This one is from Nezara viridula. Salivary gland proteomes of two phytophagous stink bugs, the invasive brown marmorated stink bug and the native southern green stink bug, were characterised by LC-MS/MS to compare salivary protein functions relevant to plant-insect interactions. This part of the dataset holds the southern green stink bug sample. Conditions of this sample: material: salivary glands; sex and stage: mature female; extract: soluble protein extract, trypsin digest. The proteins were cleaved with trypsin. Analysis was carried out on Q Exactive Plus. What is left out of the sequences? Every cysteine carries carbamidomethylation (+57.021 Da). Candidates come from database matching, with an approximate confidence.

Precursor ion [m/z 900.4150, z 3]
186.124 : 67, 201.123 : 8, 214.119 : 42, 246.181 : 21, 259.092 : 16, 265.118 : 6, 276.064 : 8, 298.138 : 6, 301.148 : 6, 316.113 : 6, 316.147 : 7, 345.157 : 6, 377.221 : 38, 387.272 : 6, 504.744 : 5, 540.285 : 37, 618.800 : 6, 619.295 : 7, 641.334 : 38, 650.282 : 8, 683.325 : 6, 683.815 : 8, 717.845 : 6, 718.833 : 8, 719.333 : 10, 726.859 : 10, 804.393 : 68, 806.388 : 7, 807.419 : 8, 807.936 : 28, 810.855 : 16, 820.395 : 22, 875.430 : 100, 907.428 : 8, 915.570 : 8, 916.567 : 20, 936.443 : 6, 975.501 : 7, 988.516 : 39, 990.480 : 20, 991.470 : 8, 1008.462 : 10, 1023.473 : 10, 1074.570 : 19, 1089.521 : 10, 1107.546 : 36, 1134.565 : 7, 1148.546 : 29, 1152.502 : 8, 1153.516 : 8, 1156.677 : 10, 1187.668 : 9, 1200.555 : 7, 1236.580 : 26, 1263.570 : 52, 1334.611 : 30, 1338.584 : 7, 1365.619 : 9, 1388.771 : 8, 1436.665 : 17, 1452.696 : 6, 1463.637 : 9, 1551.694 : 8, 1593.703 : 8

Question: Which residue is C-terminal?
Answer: K (lysine).

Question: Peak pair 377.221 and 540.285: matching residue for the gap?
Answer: Measured gap 163.064 versus residue mass 163.063: a match to tyrosine (Y).

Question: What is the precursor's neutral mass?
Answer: In daltons, 2698.223, from (m/z − 1.00728) × 3.

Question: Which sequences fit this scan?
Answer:
  NVSPDHGLSTVEEADCLAYTYMVK - 99%

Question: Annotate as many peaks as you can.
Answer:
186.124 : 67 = a2, 201.123 : 8 = int. LS, 214.119 : 42 = b2, 246.181 : 21 = y2, 259.092 : 16 = int. EE, 265.118 : 6 = int. YT, 276.064 : 8 = int. DC, 298.138 : 6 = none, 301.148 : 6 = b3, 316.113 : 6 = int. EAD, 316.147 : 7 = none, 345.157 : 6 = b7-18^2+, 377.221 : 38 = y3, 387.272 : 6 = none, 504.744 : 5 = b10^2+, 540.285 : 37 = y4, 618.800 : 6 = b12^2+, 619.295 : 7 = none, 641.334 : 38 = y5, 650.282 : 8 = b6, 683.325 : 6 = b13^2+, 683.815 : 8 = none, 717.845 : 6 = none, 718.833 : 8 = b14^2+, 719.333 : 10 = b14^2+ isotope, 726.859 : 10 = none, 804.393 : 68 = y6, 806.388 : 7 = none, 807.419 : 8 = none, 807.936 : 28 = none, 810.855 : 16 = none, 820.395 : 22 = b8, 875.430 : 100 = y7, 907.428 : 8 = b9, 915.570 : 8 = none, 916.567 : 20 = none, 936.443 : 6 = none, 975.501 : 7 = none, 988.516 : 39 = y8, 990.480 : 20 = b10-18, 991.470 : 8 = none, 1008.462 : 10 = b10, 1023.473 : 10 = none, 1074.570 : 19 = none, 1089.521 : 10 = b11-18, 1107.546 : 36 = b11, 1134.565 : 7 = none, 1148.546 : 29 = y9, 1152.502 : 8 = none, 1153.516 : 8 = b21-17^2+, 1156.677 : 10 = none, 1187.668 : 9 = none, 1200.555 : 7 = none, 1236.580 : 26 = b12, 1263.570 : 52 = y10, 1334.611 : 30 = y11, 1338.584 : 7 = none, 1365.619 : 9 = b13, 1388.771 : 8 = none, 1436.665 : 17 = b14, 1452.696 : 6 = none, 1463.637 : 9 = y12, 1551.694 : 8 = b15, 1593.703 : 8 = none

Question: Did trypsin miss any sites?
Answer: No.